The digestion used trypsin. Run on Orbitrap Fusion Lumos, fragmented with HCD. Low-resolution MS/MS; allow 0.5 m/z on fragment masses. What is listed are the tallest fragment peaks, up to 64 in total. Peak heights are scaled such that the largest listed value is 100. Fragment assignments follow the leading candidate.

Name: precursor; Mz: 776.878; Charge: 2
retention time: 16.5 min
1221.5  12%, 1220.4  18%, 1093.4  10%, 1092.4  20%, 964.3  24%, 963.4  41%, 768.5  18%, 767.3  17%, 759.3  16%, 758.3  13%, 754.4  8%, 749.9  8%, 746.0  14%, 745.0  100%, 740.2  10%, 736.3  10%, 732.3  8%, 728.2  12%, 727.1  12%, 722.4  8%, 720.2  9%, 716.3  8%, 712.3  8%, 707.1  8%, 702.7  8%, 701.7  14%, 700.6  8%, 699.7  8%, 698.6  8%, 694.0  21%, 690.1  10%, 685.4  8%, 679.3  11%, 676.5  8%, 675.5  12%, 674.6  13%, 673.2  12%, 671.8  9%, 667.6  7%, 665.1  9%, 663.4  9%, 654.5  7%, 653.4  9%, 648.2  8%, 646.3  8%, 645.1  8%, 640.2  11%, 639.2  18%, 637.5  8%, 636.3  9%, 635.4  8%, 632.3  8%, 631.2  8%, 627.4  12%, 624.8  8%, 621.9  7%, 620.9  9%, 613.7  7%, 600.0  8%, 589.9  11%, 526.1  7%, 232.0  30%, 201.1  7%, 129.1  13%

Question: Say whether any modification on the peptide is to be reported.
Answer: Yes. Modification entry: carbamidomethylation on the N-terminus and oxidation on M1.

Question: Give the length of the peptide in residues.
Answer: The peptide is 12 residues long.

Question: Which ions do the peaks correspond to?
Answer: y2 (232.0), b4 (589.9), y5 (639.2), y6 (767.3), y8 (963.4), y8 isotope (964.3), y9 (1092.4), y9 isotope (1093.4), y10 (1220.4), y10 isotope (1221.5)

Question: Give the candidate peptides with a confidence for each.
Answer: {"(cam)-M(ox)KQEPVKYEDGR": "probable"}

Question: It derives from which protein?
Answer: Uncharacterized protein (A0A913XH81), residues 134 to 145.

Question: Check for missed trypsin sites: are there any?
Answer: The sequence shows 2: after K2 and K7.

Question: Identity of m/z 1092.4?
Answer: m/z 1092.4 is labelled y9, which refers to the last 9 residues (EPVKYEDGR), charge 1+.

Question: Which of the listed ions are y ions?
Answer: y2, y5, y6, y8, y9 and y10.